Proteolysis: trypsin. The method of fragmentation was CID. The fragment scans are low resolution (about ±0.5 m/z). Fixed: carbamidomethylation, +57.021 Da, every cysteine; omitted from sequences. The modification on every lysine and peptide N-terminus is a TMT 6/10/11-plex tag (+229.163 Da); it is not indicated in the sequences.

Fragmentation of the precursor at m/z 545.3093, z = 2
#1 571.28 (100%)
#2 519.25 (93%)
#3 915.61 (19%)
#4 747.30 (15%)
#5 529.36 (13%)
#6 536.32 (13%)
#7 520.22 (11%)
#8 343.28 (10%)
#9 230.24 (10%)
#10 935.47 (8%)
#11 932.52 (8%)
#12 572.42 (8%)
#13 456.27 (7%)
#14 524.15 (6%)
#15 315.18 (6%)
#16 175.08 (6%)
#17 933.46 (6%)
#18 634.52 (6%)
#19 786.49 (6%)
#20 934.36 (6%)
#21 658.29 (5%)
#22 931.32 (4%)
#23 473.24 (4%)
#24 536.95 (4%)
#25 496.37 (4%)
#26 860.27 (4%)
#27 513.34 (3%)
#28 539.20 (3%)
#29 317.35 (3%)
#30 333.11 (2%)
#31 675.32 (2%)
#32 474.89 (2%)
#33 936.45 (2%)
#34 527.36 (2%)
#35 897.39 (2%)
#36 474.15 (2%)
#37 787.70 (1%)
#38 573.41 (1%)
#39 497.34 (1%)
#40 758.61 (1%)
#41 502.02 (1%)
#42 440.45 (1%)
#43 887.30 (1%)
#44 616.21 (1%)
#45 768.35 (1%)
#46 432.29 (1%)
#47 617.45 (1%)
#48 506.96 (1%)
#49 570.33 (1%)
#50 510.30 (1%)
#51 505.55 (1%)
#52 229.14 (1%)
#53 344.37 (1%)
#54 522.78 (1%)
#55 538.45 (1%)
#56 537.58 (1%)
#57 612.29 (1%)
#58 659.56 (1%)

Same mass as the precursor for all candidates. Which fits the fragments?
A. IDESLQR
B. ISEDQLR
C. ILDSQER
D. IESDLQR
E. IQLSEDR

The answer is C, ILDSQER. Compare the matched b and y ions: 5 for A, 4 for B, 12 for C, 5 for D and 4 for E.

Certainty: 99%
Fragment assignments:
175.08 → y1
519.25 → y4
747.30 → y6
343.28 → b1
456.27 → b2
571.28 → b3
658.29 → b4
786.49 → b5
915.61 → b6
315.18 → a1
536.32 → p-H2O++
520.22 → y4 M+1
572.42 → b3 M+1